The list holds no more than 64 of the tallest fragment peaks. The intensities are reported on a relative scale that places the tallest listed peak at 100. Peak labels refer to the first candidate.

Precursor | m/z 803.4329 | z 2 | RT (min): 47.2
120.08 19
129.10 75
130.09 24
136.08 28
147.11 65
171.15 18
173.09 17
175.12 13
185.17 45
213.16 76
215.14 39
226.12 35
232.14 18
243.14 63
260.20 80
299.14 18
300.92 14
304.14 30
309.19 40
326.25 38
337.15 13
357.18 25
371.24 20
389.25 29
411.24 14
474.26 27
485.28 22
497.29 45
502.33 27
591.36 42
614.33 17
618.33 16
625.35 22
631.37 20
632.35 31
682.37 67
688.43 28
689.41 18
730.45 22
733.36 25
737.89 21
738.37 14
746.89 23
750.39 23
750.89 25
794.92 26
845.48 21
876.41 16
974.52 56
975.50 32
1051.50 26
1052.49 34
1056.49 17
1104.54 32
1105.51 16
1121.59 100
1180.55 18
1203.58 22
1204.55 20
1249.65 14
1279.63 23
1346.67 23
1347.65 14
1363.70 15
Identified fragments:
mz,ion
1121.59,y9
260.20,y2
129.10,y1-18
682.37,y11(2+)
147.11,y1
243.14,b2
974.52,y8
215.14,a2
975.50,b8
1104.54,b9
632.35,b5
389.25,y3
502.33,y4
794.92,p-17(2+)
357.18,b3
130.09,y1-17
1346.67,b11
746.89,y12(2+)
625.35,y10(2+)
730.45,y6
485.28,b4
737.89,y12-18(2+)
845.48,y7
371.24,y3-18
631.37,y5
120.08,F immonium
614.33,b5-18
876.41,b7
738.37,y12-17(2+)
Possible sequences:
#1 IENKFEDVEIEIK (almost certain)
Modified residues: none | Calculated mass: 1604.8298 Da | Intensity explained: 54% | Bonds covered: 12 of 12 | Observed mass: 1604.851 Da | Order not shown by the fragments: none

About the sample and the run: Conditions of this sample: material: bacterial cells; medium: meat simulation medium; time: exponential growth phase. The enzyme used for digestion was trypsin. Instrument: Q Exactive HF-X, HCD.